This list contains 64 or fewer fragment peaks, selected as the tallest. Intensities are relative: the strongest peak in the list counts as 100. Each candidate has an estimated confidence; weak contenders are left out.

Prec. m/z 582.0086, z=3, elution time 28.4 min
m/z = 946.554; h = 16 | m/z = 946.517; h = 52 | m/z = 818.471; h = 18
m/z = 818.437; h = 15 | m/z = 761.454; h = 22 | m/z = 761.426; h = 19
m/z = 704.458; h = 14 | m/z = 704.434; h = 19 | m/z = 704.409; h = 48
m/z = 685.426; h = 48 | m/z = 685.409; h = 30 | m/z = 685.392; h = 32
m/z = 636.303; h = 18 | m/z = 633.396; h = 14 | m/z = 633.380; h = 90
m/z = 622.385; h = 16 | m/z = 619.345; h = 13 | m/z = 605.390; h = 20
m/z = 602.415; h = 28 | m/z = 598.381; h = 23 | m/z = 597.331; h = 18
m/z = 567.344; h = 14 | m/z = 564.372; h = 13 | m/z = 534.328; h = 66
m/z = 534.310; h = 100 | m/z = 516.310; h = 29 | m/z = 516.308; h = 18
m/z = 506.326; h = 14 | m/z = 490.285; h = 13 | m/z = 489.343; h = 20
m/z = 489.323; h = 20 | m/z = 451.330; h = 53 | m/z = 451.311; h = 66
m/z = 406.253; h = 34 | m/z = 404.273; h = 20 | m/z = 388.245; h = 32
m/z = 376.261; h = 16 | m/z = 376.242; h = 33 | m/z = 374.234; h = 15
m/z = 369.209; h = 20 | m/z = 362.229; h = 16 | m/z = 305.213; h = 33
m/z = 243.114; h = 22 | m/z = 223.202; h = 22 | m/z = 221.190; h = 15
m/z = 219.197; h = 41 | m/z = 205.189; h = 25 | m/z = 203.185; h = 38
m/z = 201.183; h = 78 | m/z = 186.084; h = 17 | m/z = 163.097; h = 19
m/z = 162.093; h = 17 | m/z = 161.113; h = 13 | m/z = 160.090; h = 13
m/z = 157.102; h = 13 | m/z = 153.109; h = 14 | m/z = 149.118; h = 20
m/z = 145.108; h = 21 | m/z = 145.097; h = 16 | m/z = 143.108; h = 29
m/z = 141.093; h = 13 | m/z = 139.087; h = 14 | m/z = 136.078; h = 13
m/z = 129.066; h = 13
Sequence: [+304.2054]-TQVAGGQLSFK[+304.2054] - very strong, 99%
PTMs: an iTRAQ 8-plex tag on the N-terminus and an iTRAQ 8-plex tag on K11
Molecular formula: C64[13C]14H130N20[15N]2O22
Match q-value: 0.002
Interpreted peaks:
m/z 186.084: internal-AGG
m/z 406.253: b1
m/z 451.311: y1
m/z 506.326: a2
m/z 516.308: b2-H2O
m/z 534.310: b2
m/z 597.331: y9-NH3²⁺
m/z 598.381: y2
m/z 605.390: a3
m/z 633.380: b3
m/z 685.426: y3
m/z 704.434: b4
m/z 761.454: b5
m/z 818.471: b6
m/z 946.517: b7

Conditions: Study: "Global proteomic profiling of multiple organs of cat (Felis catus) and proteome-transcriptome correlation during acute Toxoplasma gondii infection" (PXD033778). Sample: Felis catus. Sample details: time: 7 days post-infection. The digestion used trypsin. The data come from TripleTOF 5600.